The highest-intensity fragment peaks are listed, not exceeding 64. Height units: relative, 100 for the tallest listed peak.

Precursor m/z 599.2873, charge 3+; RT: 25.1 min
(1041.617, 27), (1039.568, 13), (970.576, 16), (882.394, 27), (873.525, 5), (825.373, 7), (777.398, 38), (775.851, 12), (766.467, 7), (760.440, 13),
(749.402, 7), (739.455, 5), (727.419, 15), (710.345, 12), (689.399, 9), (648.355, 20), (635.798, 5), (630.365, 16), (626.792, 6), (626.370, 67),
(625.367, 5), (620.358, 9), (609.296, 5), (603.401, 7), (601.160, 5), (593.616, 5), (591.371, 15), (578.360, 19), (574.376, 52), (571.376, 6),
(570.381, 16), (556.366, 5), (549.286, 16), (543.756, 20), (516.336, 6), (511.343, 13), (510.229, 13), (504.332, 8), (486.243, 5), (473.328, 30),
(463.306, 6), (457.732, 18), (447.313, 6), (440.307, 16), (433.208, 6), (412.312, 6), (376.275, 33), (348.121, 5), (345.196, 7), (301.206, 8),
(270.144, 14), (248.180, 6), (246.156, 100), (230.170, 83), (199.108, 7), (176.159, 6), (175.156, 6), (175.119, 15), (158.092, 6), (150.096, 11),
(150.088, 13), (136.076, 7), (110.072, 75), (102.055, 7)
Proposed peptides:
#1 [TMT6plex]-DFGVEHGDTTFDAR	near certain, 99%
Calculated mass: 1794.8376 Da; Cleavages seen: 10 of 13; Source protein: Phosphate uptake regulator PhoU (DQK91_12530, A0A6P1ZI39); Residues: 499-512; Species: Oceanidesulfovibrio marinus; Measured neutral mass: 1794.840 Da
Explained peaks: y1 175.119; y2 246.156; y5 609.296; y6 710.345; y7 825.373; y8 882.394; y9 2+ 510.229; b1 345.196; b3 549.286; b4 648.355; b5 777.398; b6 2+ 457.732; b7 2+ 486.243; b8 2+ 543.756; b12 2+ 775.851; y1-NH3 158.092; b10-H2O 2+ 635.798; a4 620.358; a5 749.402; precursor-NH3 3+ 593.616; int FGVE 433.208; imm. E 102.055; imm. H 110.072; intact tag 230.170

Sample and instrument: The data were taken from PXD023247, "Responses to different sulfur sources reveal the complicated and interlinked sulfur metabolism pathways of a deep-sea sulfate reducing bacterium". The sample was sourced from Oceanidesulfovibrio marinus. Recorded for this sample: run type: fraction series; strain: CS1; material: cells. Proteins were proteolysed with trypsin. Measured on Q Exactive Plus (HCD).